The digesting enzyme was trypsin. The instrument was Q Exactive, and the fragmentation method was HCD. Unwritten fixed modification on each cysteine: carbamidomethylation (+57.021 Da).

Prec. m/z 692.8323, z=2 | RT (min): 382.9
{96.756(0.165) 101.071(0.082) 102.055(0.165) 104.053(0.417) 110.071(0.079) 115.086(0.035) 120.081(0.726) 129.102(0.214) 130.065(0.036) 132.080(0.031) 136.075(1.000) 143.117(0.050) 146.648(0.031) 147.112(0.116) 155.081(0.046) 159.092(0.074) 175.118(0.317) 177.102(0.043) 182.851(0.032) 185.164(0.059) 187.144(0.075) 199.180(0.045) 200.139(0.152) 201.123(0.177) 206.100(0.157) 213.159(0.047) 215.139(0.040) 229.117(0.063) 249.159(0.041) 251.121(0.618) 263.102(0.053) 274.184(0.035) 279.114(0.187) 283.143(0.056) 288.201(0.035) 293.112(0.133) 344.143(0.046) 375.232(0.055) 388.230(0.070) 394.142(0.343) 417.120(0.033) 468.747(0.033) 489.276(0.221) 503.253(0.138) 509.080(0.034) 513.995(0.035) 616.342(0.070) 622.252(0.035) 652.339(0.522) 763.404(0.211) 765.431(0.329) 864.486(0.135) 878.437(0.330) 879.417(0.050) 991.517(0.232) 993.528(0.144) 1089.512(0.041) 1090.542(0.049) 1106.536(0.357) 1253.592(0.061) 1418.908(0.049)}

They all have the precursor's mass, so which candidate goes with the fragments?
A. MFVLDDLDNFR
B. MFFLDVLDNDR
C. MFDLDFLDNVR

Result: C, MFDLDFLDNVR.

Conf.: secure, 99%
Peak assignments:
immonium M 104.053
immonium F 120.081
y1 175.118
int(DL-CO) 201.123
int(DL) 229.117
a2 251.121
int(FD) 263.102
y2 274.184
b2 279.114
int(DLD) 344.143
y3 388.230
b3 394.142
y4 503.253
y5 616.342
b5 622.252
y6 763.404
y7 878.437
y8 991.517
y9-NH3 1089.512
y9 1106.536
y10 1253.592
Probably co-isolated: AENQDSEFYEVIYNSLR [z=3] - y2 288.201, y3 375.232, y4 489.276, y5 652.339, y7 864.486, y8 993.528